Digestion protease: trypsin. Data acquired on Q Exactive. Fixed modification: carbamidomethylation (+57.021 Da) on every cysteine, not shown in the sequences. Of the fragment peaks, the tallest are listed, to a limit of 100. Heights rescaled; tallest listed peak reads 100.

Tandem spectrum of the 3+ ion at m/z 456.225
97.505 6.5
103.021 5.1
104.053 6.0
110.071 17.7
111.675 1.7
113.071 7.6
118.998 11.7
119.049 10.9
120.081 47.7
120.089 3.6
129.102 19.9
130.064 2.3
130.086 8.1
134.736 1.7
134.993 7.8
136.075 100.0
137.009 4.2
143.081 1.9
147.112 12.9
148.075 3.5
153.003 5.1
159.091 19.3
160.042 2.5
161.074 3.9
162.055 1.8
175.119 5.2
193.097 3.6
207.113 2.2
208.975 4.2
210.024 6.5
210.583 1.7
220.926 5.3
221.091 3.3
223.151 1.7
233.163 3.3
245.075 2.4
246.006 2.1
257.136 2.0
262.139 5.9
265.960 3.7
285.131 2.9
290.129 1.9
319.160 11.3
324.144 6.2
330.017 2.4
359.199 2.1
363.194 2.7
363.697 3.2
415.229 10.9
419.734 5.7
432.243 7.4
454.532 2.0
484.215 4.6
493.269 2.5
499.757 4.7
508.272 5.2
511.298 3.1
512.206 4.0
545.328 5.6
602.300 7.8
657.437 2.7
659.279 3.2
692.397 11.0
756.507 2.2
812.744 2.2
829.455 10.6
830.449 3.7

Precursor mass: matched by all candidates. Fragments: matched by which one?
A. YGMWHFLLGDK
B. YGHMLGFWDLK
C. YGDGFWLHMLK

It's A: YGMWHFLLGDK. Matching b and y ions: 11 for A, 3 for B and 3 for C.

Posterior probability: 0.99
Matched peaks:
104.05,immonium M
110.07,immonium H
120.08,immonium F
129.10,y1-H2O
130.09,y1-NH3
136.08,immonium Y
147.11,y1
159.09,immonium W
193.10,a2
221.09,b2
262.14,y2
285.13,internal HF
319.16,y3
324.14,internal WH
415.23,y7^2
432.24,y4
499.76,y8-NH3^2
508.27,y8^2
511.30,internal HFLL
512.21,internal GMWH
545.33,y5
602.30,y10^2
692.40,y6
829.46,y7